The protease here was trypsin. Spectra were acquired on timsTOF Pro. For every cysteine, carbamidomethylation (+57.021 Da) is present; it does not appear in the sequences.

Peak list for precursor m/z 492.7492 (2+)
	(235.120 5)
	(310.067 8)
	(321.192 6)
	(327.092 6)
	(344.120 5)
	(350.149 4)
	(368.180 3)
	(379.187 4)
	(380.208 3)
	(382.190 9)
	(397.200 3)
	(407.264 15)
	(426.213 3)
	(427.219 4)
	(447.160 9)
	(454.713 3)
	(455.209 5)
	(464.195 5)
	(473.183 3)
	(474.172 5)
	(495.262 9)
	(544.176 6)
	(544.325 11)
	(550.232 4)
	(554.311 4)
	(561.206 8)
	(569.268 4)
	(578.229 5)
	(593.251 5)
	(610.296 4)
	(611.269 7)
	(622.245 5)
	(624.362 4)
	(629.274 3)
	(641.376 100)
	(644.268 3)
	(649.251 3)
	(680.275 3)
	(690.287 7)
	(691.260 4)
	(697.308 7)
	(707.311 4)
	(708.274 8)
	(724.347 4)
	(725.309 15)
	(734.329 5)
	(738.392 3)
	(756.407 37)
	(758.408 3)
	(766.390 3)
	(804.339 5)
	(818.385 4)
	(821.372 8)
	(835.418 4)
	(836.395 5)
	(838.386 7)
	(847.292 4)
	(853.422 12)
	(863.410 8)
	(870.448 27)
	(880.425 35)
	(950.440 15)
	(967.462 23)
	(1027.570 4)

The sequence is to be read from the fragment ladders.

The precursor m/z of 492.7492 at charge 2+ translates to a neutral mass of 983.484 Da.

y fragments, read from the C-terminus, starting with one water and one proton (19.018):
y ion 407.264: +388.246 = an unread stretch
y ion 544.325: +137.061 = H
y ion 641.376: +97.051 = P
y ion 756.407: +115.031 = D
y ion 870.448: +114.041 = N
What remains between the final y ion and the whole peptide (MH+)? 114.04 = N

b ions, from the N-terminus, starting at a proton (1.007):
b ion 344.120: +343.113 = an unread stretch
b ion 578.229: +234.109 = possibly A + Y, or F + S, or H + P
b ion 725.309: +147.080 = F
b ion 838.386: +113.077 = L/I
Delta (MH+ - H2O - last b): 128.09 = K

The matched peptide reads NNDPHFIK and has a calculated mass of 983.482 Da. The ladders do not distinguish L from I.

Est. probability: 99%
Peaks accounted for:
- 641.38: y(5)
- 756.41: y(6)
- 870.45: y(7)
- 725.31: b(6)
- 407.26: y(3)
- 853.42: y(7)-NH3
- 544.33: y(4)
- 382.19: int. PHF
- 708.27: b(6)-NH3
- 561.21: b(5)-NH3
- 697.31: a(6)
- 838.39: b(7)
- 327.09: b(3)-NH3
- 321.19: y(5)^2
- 344.12: b(3)
- 578.23: b(5)
- 235.12: int. PH
- 427.22: y(7)-NH3^2
- 350.15: int. DPH
- 738.39: y(6)-H2O